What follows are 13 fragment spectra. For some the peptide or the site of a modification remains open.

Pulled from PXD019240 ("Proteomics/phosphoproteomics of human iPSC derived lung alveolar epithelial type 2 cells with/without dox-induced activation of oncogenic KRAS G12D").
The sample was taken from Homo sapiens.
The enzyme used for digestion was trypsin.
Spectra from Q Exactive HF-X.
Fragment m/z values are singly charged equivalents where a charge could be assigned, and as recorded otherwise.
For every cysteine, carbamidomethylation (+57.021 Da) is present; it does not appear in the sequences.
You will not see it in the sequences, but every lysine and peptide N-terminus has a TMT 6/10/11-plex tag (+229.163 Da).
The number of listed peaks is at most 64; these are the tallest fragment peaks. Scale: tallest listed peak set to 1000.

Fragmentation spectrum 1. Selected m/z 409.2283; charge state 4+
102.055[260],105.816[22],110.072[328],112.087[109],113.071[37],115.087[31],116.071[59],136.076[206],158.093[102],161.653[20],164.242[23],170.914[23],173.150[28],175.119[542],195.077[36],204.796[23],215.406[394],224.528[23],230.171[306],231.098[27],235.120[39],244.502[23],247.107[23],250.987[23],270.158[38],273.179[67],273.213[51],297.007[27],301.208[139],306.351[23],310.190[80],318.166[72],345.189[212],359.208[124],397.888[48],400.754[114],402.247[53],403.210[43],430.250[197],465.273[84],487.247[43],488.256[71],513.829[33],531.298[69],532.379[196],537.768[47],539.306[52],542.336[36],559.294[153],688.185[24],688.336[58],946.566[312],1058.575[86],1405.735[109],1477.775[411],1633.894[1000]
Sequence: AEEEEREKR
Conf.: firm, 99%
Alternatives: n/a
PTMs: only the fixed ones
Explained intensity: 59%
Backbone bonds with an ion: 8 of 8
Protein: Nuclear speckle splicing regulatory protein 1 (NSRP1, Q9H0G5)
Species: Homo sapiens
Observed mass: 1632.884 Da
Peak identities:
1633.894	parent
175.119	y1
946.566	y5
230.171	intact tag
102.055	imm E
430.250	b2
532.379	y2
559.294	b3
301.208	b1
359.208	y6³⁺
400.754	y4-NH3²⁺
112.087	imm R-NH3
158.093	y1-NH3
1058.575	y6-NH3
465.273	y5-NH3²⁺
531.298	a3
273.179	y4³⁺
688.336	b4
273.213	a1
487.247	b6²⁺

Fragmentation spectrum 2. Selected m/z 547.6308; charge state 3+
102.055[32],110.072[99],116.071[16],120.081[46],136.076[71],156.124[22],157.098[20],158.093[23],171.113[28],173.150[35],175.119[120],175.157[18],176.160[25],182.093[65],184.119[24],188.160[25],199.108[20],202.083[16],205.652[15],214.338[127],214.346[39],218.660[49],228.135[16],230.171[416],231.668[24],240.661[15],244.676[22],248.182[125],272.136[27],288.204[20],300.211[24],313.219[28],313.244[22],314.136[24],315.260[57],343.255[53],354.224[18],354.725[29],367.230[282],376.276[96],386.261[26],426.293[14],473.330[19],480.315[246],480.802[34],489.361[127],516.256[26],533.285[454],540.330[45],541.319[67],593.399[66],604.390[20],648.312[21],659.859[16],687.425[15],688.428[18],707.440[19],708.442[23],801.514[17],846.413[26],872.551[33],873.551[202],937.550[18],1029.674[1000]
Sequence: HLLNSPTDPFNR selected as M+1
Conf.: good, 90%
Alternatives: n/a
PTMs: only the fixed ones
Explained intensity: 42%
Backbone bonds with an ion: 8 of 11
Observed mass: 1639.871 Da (M+1 peak)
Peak identities:
533.285	y4
230.171	intact tag
367.230	b1
480.315	b2
175.119	y1
110.072	imm H
593.399	b3
120.081	imm F
354.725	b4²⁺ 13C
272.136	y2-NH3
846.413	y7
516.256	y4-NH3
184.119	b1²⁺
314.136	PTD internal
158.093	y1-NH3
708.442	b4 13C
648.312	y5
707.440	b4
354.224	b4²⁺
240.661	b2²⁺

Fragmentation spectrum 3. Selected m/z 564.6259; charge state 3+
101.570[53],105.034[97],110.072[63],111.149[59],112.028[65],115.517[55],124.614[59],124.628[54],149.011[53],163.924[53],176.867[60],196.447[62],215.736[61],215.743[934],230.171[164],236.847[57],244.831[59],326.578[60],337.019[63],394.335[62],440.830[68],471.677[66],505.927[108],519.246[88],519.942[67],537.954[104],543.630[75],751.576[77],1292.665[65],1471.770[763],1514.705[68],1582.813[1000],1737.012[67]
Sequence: GFWCLNREQPR
Conf.: tentative, 50%
Alternatives: n/a
Observed mass: 1690.856 Da
Peak identities:
230.171	intact tag
1292.665	b8

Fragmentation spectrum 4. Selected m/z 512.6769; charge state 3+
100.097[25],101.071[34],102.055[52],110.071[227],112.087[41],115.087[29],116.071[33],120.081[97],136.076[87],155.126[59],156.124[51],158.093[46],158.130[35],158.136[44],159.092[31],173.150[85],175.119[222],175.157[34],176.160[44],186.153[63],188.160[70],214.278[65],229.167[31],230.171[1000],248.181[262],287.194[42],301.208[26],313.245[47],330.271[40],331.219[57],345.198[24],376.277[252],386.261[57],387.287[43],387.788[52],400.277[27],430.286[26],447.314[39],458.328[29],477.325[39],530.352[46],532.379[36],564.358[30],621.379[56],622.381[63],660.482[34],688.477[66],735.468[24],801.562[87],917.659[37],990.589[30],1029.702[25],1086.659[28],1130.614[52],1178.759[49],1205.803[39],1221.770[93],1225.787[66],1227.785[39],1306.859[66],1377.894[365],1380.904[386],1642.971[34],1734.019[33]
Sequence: TKLLGSTK selected as M+1
Conf.: good, 90%
Alternatives: n/a
PTMs: only the fixed ones
Explained intensity: 31%
Backbone bonds with an ion: 7 of 7
Observed mass: 1535.009 Da (M+1 peak)
Peak identities:
230.171	intact tag
376.277	y1
801.562	b3
688.477	b2
622.381	y4 13C
331.219	b1
621.379	y4
477.325	y2
660.482	a2
564.358	y3

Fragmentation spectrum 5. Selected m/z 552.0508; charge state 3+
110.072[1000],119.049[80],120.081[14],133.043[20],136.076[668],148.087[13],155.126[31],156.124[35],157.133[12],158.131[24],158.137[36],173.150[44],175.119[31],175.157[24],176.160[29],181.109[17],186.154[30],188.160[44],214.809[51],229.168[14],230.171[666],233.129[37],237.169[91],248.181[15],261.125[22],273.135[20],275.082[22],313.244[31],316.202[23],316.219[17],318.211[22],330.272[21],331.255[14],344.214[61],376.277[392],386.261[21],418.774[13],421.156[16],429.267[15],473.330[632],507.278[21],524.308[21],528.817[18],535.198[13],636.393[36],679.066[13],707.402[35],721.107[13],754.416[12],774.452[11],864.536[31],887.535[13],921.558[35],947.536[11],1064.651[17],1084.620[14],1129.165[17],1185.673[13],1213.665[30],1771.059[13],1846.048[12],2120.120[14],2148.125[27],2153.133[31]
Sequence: unidentified
Observed mass: 1653.131 Da

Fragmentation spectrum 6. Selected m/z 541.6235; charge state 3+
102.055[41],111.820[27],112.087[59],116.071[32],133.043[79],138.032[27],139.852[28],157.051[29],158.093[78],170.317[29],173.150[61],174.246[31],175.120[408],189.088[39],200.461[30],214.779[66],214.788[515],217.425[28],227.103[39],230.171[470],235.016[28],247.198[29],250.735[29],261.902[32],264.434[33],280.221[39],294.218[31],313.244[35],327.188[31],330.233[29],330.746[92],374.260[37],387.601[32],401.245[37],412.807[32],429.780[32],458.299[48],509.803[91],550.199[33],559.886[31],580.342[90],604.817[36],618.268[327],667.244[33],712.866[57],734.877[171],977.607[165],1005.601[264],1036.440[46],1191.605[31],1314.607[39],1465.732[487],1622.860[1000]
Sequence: KTSTEPGCER
Conf.: tentative, 55%
Alternatives: n/a
Observed mass: 1621.849 Da
Peak identities:
1622.860	parent
230.171	intact tag
175.120	y1
618.268	y5
1005.601	b5
977.607	a5
580.342	b7²⁺
133.043	imm C(cam)
158.093	y1-NH3
112.087	imm R-NH3
1036.440	y9
102.055	imm E
429.780	b4-H2O²⁺
294.218	b1²⁺

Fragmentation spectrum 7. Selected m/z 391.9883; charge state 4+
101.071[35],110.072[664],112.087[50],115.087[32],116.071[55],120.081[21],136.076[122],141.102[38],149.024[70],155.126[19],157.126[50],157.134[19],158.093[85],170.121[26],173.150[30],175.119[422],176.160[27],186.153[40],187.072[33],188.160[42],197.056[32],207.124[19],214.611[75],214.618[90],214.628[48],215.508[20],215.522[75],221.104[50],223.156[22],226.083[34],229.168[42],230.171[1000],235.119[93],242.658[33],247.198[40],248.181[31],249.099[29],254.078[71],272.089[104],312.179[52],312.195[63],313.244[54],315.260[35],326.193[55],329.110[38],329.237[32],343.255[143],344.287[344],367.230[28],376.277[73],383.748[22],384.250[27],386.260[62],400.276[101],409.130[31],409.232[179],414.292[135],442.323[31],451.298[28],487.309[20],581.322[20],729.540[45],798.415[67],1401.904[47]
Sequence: no peptide assigned
Observed mass: 1563.924 Da

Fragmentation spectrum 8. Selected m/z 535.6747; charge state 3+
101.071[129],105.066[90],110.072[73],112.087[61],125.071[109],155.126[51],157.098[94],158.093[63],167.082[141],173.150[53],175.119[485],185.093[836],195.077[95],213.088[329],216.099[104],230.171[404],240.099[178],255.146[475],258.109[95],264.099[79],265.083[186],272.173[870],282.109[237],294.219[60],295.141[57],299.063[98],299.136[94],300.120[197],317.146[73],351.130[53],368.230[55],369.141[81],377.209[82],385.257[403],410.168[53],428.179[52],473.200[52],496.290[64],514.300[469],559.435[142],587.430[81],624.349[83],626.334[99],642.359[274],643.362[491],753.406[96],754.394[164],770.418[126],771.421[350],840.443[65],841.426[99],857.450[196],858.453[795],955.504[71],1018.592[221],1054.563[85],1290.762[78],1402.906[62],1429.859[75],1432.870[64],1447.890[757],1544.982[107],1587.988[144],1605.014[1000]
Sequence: KKEM(ox)LPR
Conf.: tentative, 45%
Alternatives: n/a
Observed mass: 1604.002 Da
Peak identities:
1605.014	parent
272.173	y2
175.119	y1
255.146	y2-NH3
230.171	intact tag
385.257	y3
1018.592	y6
559.435	a1
587.430	b1
158.093	y1-NH3
112.087	imm R-NH3
294.219	b1²⁺
368.230	y3-NH3

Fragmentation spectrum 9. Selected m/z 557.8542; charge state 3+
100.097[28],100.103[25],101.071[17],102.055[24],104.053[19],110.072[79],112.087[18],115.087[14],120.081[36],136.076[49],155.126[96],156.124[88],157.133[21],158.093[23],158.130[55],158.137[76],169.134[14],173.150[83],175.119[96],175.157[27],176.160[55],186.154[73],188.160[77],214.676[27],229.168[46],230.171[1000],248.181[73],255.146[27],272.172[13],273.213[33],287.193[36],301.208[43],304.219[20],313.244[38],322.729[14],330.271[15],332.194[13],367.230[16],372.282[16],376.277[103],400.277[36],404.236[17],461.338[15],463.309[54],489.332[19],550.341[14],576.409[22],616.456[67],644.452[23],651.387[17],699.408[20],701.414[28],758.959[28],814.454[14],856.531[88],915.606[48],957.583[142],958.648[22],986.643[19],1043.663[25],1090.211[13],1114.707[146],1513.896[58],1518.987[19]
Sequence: none found
Observed mass: 1670.541 Da

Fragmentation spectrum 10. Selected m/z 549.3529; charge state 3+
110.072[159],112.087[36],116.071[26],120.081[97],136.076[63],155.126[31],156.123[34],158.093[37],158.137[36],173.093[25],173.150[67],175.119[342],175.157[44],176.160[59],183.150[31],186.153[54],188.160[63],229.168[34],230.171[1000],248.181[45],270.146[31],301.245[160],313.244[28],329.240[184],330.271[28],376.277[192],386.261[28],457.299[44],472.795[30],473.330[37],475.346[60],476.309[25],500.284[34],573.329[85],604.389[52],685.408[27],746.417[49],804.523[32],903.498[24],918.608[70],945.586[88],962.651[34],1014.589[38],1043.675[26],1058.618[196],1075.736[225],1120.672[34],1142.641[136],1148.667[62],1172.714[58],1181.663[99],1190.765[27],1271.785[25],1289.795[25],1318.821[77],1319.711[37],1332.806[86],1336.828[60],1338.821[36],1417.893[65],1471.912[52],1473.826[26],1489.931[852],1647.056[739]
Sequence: VQDIKEVK
Conf.: good, 90%
Alternatives: n/a
PTMs: only the fixed ones
Explained intensity: 26%
Backbone bonds with an ion: 6 of 7
Protein: Probable ribosome biogenesis protein RLP24 (RSL24D1, Q9UHA3)
Species: Homo sapiens
Observed mass: 1645.037 Da
Peak identities:
230.171	intact tag
376.277	y1
329.240	b1
301.245	a1
475.346	y2
604.389	y3
457.299	b2
685.408	b4

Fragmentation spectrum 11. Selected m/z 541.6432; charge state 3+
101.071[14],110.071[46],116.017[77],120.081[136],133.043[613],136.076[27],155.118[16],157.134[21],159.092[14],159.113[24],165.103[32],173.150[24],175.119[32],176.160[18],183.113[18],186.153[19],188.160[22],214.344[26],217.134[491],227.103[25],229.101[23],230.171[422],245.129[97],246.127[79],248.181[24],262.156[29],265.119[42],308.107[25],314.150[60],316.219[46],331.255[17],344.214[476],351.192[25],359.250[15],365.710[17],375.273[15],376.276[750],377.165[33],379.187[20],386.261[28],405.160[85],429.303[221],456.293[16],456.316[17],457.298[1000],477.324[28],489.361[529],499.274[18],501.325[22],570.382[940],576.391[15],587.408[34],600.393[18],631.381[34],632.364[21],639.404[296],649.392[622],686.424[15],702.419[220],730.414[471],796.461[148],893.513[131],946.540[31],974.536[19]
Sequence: NLLCPFCLK
Conf.: firm, 99%
Alternatives: n/a
PTMs: only the fixed ones
Explained intensity: 85%
Backbone bonds with an ion: 8 of 8
Observed mass: 1621.908 Da
Peak identities:
457.298	b2
570.382	b3
376.276	y1
649.392	y3
133.043	imm C(cam)
489.361	y2
217.134	PF-CO internal
344.214	b1
730.414	b4
230.171	intact tag
429.303	a2
702.419	a4
796.461	y4
120.081	imm F
893.513	y5
245.129	PF internal
405.160	CPF internal
316.219	a1
631.381	y3-H2O
946.540	a6
308.107	FC internal
632.364	y3-NH3
974.536	b6
359.250	y1-NH3

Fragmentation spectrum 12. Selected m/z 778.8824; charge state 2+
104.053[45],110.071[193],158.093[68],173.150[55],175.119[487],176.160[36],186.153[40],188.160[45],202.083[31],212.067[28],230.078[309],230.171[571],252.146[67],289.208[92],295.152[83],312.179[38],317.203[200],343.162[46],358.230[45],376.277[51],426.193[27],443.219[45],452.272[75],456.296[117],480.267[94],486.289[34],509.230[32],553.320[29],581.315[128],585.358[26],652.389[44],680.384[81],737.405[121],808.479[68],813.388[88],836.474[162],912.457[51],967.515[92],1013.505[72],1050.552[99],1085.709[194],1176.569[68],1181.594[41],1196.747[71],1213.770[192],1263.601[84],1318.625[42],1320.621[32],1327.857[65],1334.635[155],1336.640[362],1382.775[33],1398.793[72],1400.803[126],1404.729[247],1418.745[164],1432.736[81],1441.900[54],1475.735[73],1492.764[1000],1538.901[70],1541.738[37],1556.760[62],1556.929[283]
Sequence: SYTVGVMM(ox)MHR
Conf.: good, 95%
Alternatives: n/a
PTMs: oxidation on M8
Explained intensity: 42%
Backbone bonds with an ion: 10 of 10
Protein: Serpin H1 (SERPINH1, P50454)
Species: Homo sapiens
Observed mass: 1555.750 Da
Peak identities:
230.171	intact tag
175.119	y1
317.203	b1
110.071	imm H
836.474	b6
581.315	b3
737.405	b5
1050.552	b8-CH4SO
480.267	b2
967.515	b7
289.208	a1
813.388	y7-CH4SO
295.152	y2-NH3
680.384	b4
452.272	a2
1013.505	y9-CH4SO
158.093	y1-NH3
1176.569	y10-CH4SO
808.479	a6
1556.760	parent
912.457	y8-CH4SO
104.053	imm M
443.219	y3
652.389	a4
1181.594	b9-CH4SO
312.179	y2
553.320	a3
426.193	y3-NH3

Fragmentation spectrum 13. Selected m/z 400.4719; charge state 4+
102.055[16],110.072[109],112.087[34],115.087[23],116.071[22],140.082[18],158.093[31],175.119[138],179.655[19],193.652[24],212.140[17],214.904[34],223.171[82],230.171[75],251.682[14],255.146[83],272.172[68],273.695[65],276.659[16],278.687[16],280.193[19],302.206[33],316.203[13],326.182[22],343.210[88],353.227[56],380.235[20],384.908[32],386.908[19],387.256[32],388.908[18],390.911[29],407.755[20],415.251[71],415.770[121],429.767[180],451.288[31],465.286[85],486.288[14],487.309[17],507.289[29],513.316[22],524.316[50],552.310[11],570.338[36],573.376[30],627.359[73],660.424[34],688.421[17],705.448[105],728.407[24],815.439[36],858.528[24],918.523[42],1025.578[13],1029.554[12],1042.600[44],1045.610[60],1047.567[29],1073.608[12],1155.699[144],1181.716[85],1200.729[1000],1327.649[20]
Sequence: GQHEKEAADR
Conf.: good, 90%
Alternatives: n/a
PTMs: only the fixed ones
Explained intensity: 18%
Backbone bonds with an ion: 4 of 9
Protein: PC4 and SFRS1-interacting protein (PSIP1, O75475)
Species: Homo sapiens
Observed mass: 1597.858 Da
Peak identities:
175.119	y1
110.072	imm H
230.171	intact tag
415.251	b2
524.316	a3
918.523	y6
112.087	imm R-NH3
387.256	a2
158.093	y1-NH3
1047.567	y7
276.659	b3²⁺
102.055	imm E
1029.554	y7-H2O
552.310	b3